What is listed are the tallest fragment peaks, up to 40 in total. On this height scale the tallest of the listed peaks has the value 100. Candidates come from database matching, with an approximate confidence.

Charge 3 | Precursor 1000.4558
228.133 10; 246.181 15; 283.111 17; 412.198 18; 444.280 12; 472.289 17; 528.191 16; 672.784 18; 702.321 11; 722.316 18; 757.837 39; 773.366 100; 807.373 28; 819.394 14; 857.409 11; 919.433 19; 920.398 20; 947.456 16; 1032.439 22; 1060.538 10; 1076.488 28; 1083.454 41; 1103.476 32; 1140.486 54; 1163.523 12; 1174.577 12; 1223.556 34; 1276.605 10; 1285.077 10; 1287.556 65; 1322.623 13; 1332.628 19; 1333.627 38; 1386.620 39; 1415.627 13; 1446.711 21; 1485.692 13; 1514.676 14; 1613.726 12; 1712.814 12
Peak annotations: 773.37 is y7 | 1287.56 is y11 | 1140.49 is y10 | 1083.45 is y9 | 757.84 is b13²⁺ | 1386.62 is b12 | 1223.56 is y11-CH4SO | 1103.48 is b10 | 1076.49 is y10-CH4SO | 807.37 is b14²⁺ | 1032.44 is b9 | 920.40 is y8 | 412.20 is PWQ internal | 528.19 is PGEED internal | 246.18 is y2 | 1514.68 is b13 | 1485.69 is y13 | 1322.62 is y12-CH4SO | 1613.73 is b14 | 1712.81 is b15 | 228.13 is QV internal
Top candidate: AVSC(+57.02)EEDAR(+14.02)APWQVVFGYM(+15.99)PGEEDVK (10%); else AVSC(+57.02)EED(+14.02)ARAPWQVVFGYM(+15.99)PGEEDVK (10%); else AVSC(+57.02)E(+14.02)EDARAPWQVVFGYM(+15.99)PGEEDVK (5%); else AVSC(+57.02)EE(+14.02)DARAPWQVVFGYM(+15.99)PGEEDVK (5%)
The fragments leave the site open.
Neutral mass: 2998.346 Da

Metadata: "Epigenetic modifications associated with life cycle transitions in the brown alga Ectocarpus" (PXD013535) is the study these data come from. Taxonomy: Ectocarpus siliculosus. Recorded for this sample: strain: Ec32; material: histones from isolated nuclei; extract: acid-extracted histones, SDS-PAGE gel band, protease digest. Protease: trypsin. Mass spectrometer Q Exactive HF-X, fragmentation HCD.